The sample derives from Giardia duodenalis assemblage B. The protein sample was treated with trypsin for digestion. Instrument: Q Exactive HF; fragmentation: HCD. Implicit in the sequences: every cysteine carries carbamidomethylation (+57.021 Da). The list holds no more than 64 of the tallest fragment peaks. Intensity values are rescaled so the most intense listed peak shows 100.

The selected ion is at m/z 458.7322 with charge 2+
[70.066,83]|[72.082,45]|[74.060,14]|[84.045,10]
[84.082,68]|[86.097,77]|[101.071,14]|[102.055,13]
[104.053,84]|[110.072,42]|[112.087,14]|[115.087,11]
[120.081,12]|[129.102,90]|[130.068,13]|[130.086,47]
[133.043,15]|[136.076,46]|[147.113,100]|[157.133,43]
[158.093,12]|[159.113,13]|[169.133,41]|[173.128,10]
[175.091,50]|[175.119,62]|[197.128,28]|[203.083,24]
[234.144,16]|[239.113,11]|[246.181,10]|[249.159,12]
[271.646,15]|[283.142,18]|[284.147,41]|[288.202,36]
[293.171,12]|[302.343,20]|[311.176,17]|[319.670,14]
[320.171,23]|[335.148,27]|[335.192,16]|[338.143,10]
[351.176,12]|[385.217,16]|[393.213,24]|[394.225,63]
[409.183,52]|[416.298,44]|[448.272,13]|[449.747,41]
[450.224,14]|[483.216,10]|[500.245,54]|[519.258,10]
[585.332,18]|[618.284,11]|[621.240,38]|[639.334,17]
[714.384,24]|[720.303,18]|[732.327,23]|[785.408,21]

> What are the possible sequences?
MAEHLTSK
Assignment confidence: near certain

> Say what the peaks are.
y1 at 147.113; y2 at 234.144; y3 at 335.192; y4 at 448.272; y5 at 585.332; y5²⁺ at 293.171; y6 at 714.384; y7 at 785.408; y7²⁺ at 393.213; b2 at 203.083; y1-H2O at 129.102; y1-NH3 at 130.086; a2 at 175.091; parent-NH3²⁺ at 450.224; AEH internal at 338.143; imm T at 74.060; imm E-H2O at 84.045; imm K-NH3 at 84.082; imm L/I at 86.097; imm E at 102.055; imm M at 104.053; imm H at 110.072

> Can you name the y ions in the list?
y1, y2, y3, y4, y5, y6 and y7.

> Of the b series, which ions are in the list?
b2.

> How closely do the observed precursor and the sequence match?
Calculated m/z 458.7315 implies an error of +1.6 ppm.

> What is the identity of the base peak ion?
It is y1 at m/z 147.113: the last residue (K), charge 1+.